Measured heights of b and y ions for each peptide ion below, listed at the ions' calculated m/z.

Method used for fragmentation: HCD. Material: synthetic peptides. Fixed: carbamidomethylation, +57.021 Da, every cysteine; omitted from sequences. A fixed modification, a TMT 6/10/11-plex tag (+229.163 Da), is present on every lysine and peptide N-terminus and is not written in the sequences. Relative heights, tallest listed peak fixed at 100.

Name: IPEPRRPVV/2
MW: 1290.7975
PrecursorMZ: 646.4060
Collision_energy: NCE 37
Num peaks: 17
314.207 5 y3+
343.254 100 b1+
362.235 11 y6++
411.755 2 b5++
440.307 2 b2+
470.309 14 y4+
475.283 24 y8++
489.806 20 b6++
538.332 2 b7++
569.350 57 b3+
587.867 7 b8++
626.410 10 y5+
723.462 42 y6+
822.503 3 b5+
852.505 2 y7+
949.558 48 y8+
978.605 2 b6+

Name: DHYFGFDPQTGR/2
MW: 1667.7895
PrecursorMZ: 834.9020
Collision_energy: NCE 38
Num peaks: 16
175.119 10 y1+
232.140 2 y2+
333.188 2 y3+
345.197 22 b1+
482.256 19 b2+
556.256 5 b7++
558.299 100 y5+
645.319 10 b3+
792.388 4 b4+
849.409 4 b5+
877.416 3 y8+
996.478 2 b6+
1024.485 2 y9+
1111.505 11 b7+
1187.548 1 y10+
1324.607 2 y11+

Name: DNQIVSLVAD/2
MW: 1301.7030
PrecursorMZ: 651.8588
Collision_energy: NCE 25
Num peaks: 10
134.045 7 y1+
205.082 39 y2+
304.150 21 y3+
504.266 11 y5+
587.299 39 b3+
700.383 61 b4+
799.451 79 b5+
886.483 82 b6+
999.567 100 b7+
1098.636 21 b8+

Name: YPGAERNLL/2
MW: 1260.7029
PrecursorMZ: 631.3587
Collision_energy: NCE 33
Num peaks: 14
132.102 2 y1+
245.186 4 y2+
393.234 100 b1+
435.246 5 y8++
452.248 21 b6++
509.269 16 b7++
515.330 9 y4+
547.308 4 b3+
565.811 16 b8++
618.345 12 b4+
644.373 2 y5+
747.387 13 b5+
772.431 4 y7+
869.484 98 y8+

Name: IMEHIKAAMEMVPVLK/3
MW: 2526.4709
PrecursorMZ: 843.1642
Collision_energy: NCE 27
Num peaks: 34
343.254 17 b1+
376.276 33 y1+
474.295 4 b2+
489.360 15 y2+
588.340 13 y8++
588.428 3 y3+
603.337 11 b3+
605.873 17 b6++
641.391 17 b7++
676.910 25 b8++
685.481 100 y4+
740.396 9 b4+
742.430 15 b9++
784.549 14 y5+
806.951 54 b10++
838.006 8 y11++
853.480 6 b5+
872.472 57 b11++
894.548 6 y12++
915.590 10 y6+
922.006 89 b12++
963.078 7 y13++
970.532 2 b13++
1020.066 4 b14++
1027.599 3 y14++
1044.632 7 y7+
1076.609 3 b15++
1093.119 9 y15++
1175.673 6 y8+
1210.738 2 b6+
1246.710 5 y9+
1317.747 5 y10+
1743.936 2 b11+
1843.004 4 b12+

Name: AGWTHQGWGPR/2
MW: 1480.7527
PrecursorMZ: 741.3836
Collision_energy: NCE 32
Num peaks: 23
175.119 100 y1+
272.172 17 y2+
301.207 98 b1+
329.193 25 y3+
358.229 54 b2+
455.740 18 b6++
484.251 36 b7++
544.308 53 b3+
572.294 40 y5+
577.291 26 b8++
591.284 19 y10++
605.801 62 b9++
645.356 45 b4+
654.328 22 b10++
700.353 52 y6+
782.415 46 b5+
837.411 54 y7+
910.473 59 b6+
938.459 70 y8+
967.495 20 b7+
1124.538 34 y9+
1181.560 81 y10+
1307.648 16 b10+

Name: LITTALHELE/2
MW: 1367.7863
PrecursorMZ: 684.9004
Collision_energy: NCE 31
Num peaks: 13
148.060 2 y1+
343.254 2 b1+
456.338 2 b2+
490.311 41 b7++
527.246 9 y4+
554.832 100 b8++
557.386 1 b3+
611.374 25 b9++
640.330 1 y5+
658.434 3 b4+
729.471 14 b5+
842.555 29 b6+
979.614 2 b7+

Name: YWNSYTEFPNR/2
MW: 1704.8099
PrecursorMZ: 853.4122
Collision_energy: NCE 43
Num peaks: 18
175.119 88 y1+
289.162 5 y2+
386.215 51 y3+
393.234 100 b1+
533.283 69 y4+
579.313 27 b2+
662.326 11 y5+
693.356 43 b3+
763.373 7 y6+
780.388 46 b4+
926.437 9 y7+
943.451 24 b5+
1013.469 13 y8+
1044.499 13 b6+
1127.512 12 y9+
1173.541 14 b7+
1313.591 11 y10+
1531.706 7 b10+

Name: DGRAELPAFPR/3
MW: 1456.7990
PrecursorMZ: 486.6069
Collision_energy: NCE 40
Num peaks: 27
175.119 36 y1+
210.124 2 y3++
272.172 26 y2+
279.664 27 b3++
294.169 14 y5++
315.182 7 b4++
345.197 24 b1+
379.703 59 b5++
402.219 20 b2+
419.240 28 y3+
436.245 32 b6++
484.772 48 b7++
490.277 31 y4+
520.290 56 b8++
528.801 1 y9++
557.312 55 y10++
558.320 7 b3+
587.330 100 y5+
593.825 11 b9++
629.357 2 b4+
700.414 24 y6+
758.399 7 b5+
829.457 11 y7+
871.484 5 b6+
900.494 16 y8+
968.536 2 b7+
1039.573 11 b8+

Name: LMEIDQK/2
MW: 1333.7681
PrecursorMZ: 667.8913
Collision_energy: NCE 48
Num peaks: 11
343.254 100 b1+
376.276 28 y1+
474.295 41 b2+
504.334 34 y2+
603.337 39 b3+
619.361 9 y3+
716.421 4 b4+
732.445 4 y4+
831.448 12 b5+
861.488 2 y5+
992.528 2 y6+